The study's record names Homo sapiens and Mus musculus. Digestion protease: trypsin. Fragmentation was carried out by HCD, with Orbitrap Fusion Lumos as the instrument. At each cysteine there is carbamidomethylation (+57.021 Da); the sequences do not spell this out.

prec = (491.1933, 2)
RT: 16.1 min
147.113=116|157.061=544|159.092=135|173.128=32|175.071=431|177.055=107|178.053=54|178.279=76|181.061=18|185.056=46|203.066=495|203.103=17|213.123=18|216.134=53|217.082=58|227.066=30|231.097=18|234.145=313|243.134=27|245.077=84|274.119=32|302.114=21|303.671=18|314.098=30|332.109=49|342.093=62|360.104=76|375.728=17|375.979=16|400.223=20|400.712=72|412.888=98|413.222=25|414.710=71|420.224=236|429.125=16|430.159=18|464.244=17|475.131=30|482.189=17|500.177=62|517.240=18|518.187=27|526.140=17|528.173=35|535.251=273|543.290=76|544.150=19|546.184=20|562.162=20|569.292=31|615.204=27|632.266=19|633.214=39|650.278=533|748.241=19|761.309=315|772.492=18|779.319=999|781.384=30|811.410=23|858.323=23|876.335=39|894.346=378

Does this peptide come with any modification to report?
Nope.

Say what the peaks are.
y1 at 147.113, imm W at 159.092, a2 at 175.071, b2-18 at 185.056, b2 at 203.066, y2-18 at 216.134, internal DE-28 at 217.082, internal DE-18 at 227.066, y2 at 234.145, internal DE at 245.077, internal WS at 274.119, internal DW at 302.114, b3-18 at 314.098, b3 at 332.109, internal DED-18 at 342.093, internal DED at 360.104, y3 at 420.224, b4-18 at 429.125, internal DEDD at 475.131, prec-18^2+ at 482.189, y4-18 at 517.240, y4 at 535.251, b5-18 at 544.150, internal EDDW at 546.184, b5 at 562.162, y5-18 at 632.266, y5 at 650.278, b6 at 748.241, y6-18 at 761.309, y6 at 779.319, y7-18 at 876.335, y7 at 894.346

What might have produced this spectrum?
1. SDEDDWSK: very strong, 99%

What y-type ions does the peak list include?
y1, y2, y3, y4, y5, y6 and y7.

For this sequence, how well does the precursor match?
Referenced to the computed m/z of 491.1934, the error is -0.3 ppm.